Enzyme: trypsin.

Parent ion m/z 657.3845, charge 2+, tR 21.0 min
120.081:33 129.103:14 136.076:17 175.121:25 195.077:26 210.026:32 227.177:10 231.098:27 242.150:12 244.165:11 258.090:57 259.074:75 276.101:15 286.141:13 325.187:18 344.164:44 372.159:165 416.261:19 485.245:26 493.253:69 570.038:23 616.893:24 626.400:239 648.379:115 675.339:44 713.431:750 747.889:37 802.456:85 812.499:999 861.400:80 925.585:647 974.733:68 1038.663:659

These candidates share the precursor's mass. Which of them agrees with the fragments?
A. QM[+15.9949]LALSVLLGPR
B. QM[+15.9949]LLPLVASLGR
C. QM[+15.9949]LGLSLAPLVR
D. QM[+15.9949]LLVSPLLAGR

Choice D, QM[+15.9949]LLVSPLLAGR.

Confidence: near certain
Interpreted peaks:
812.499: y8
713.431: y7
1038.663: y10
925.585: y9
626.400: y6
372.159: b3-NH3
648.379: p-H2O²⁺
259.074: b2-NH3
258.090: b2-H2O
485.245: b4-NH3
175.121: y1
416.261: y4
325.187: b3-CH4SO
276.101: b2
242.150: internal LAG
227.177: internal LL